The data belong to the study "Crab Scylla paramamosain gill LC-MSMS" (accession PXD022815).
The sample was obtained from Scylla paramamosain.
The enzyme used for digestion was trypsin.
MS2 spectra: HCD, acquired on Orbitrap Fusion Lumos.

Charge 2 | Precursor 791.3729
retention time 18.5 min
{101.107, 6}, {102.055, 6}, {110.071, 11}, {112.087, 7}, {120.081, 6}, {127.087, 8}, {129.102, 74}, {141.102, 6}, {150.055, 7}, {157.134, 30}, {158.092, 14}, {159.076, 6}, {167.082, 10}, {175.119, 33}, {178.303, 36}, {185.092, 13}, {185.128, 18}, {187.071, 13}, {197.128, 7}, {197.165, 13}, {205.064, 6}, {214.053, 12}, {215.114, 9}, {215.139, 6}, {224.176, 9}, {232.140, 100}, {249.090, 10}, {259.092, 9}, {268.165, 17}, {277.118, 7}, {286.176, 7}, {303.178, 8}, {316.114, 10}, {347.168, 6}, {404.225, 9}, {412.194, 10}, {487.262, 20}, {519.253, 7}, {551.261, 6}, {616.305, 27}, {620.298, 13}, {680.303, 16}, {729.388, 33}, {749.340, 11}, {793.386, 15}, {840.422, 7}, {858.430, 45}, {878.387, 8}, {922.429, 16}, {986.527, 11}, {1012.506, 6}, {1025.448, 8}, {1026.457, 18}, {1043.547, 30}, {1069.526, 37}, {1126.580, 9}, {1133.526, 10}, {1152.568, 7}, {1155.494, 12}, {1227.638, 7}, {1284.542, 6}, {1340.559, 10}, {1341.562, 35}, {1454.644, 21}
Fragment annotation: 175.119 (y1 +R), 232.140 (y2 +G), 347.168 (y3 +D), 519.253 (y5 +TA), 620.298 (y6 +T), 749.340 (y7 +E), 878.387 (y8 +E), 1025.448 (y9 +F), 1340.559 (y12 +GEE), 158.092 (y1-NH3), 215.114 (y2-NH3), 224.176 (b2-H2O), 101.107 (a1), 316.114 (internal GEE), 102.055 (E immonium), 112.087 (R-NH3 immonium), 120.081 (F immonium)
Sequence: KLGEEFEETTADGR
Estimated probability: 0.99
Also possible: none
PTMs: none | Monoisotopic mass: 1580.7318 Da | Precursor mass error: -0.4 ppm | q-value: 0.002